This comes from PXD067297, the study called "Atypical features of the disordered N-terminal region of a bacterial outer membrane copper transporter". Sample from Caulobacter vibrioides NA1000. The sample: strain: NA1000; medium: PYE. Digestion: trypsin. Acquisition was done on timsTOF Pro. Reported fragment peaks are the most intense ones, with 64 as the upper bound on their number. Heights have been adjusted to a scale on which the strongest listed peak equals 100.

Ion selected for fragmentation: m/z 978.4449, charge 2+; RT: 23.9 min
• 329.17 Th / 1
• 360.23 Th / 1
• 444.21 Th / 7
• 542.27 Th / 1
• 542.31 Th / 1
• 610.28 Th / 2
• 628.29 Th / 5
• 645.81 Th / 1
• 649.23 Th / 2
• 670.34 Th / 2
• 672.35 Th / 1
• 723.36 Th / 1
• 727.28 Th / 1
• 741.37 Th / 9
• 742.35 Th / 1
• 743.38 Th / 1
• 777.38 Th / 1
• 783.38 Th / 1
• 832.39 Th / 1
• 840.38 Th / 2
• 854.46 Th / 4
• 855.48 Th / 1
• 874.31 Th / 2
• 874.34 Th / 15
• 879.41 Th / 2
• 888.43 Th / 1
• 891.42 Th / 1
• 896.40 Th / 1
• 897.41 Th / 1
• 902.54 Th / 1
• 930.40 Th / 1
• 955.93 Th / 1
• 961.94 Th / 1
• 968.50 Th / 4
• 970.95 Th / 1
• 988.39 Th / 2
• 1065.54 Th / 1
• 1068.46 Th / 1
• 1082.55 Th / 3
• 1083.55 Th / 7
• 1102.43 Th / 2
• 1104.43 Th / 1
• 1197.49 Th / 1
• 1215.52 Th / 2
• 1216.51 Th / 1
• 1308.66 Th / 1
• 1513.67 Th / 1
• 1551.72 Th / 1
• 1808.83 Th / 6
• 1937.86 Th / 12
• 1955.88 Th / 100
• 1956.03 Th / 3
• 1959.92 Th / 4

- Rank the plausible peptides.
  1) AEKDPSILNNPQNEEEE (very high)

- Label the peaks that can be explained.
    444.21 b4
  610.28 b6-H2O
  628.29 b6
  645.81 b12-NH3++
  649.23 y5
  723.36 b7-H2O
  741.37 b7
  854.46 b8
  874.34 y7
  896.40 b16-NH3++
  968.50 b9
  988.39 y8
  1082.55 b10
  1102.43 y9
  1197.49 y10-H2O
  1215.52 y10
  1808.83 b16
  1955.88 precursor

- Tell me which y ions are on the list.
  y5, y7, y8, y9 and y10.

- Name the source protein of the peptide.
  Adenosylhomocysteinase (ahcY, Q9ABH0), residues 143 to 159.